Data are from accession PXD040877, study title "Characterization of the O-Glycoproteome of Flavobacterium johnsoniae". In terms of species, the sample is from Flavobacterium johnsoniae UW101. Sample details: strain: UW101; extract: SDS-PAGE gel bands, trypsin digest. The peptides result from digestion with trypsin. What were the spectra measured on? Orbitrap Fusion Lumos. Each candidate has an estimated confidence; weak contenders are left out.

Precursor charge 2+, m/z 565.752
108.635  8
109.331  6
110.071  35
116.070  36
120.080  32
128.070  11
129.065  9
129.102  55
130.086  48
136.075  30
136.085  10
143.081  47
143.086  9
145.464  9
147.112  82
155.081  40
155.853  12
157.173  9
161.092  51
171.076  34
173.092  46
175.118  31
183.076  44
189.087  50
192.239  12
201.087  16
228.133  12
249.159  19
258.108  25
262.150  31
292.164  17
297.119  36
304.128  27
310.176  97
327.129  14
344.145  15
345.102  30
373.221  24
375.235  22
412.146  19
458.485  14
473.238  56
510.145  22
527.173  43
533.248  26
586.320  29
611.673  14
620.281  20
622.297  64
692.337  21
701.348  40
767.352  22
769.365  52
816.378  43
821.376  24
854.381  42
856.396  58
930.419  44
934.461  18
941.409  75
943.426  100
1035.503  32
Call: EANDDLYYK
Conf.: very high, 99%
Mods: none
Molecular formula: C50H71N11O19
Matched intensity: 39%
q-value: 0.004
From protein: Quinol:cytochrome C oxidoreductase (Fjoh_1639, A5FJE2)
Position in protein: 233-241
Peptide ends: one end was not made by the enzyme
Explained peaks: 129.102 y1-H2O | 130.086 y1-NH3 | 136.075 immonium Y | 147.112 y1 | 173.092 a2 | 183.076 b2-H2O | 201.087 b2 | 292.164 y2-H2O | 297.119 b3-H2O | 310.176 y2 | 344.145 int(DDL) | 345.102 int(NDD) | 412.146 b4-H2O | 473.238 y3 | 527.173 b5-H2O | 586.320 y4 | 701.348 y5 | 816.378 y6 | 930.419 y7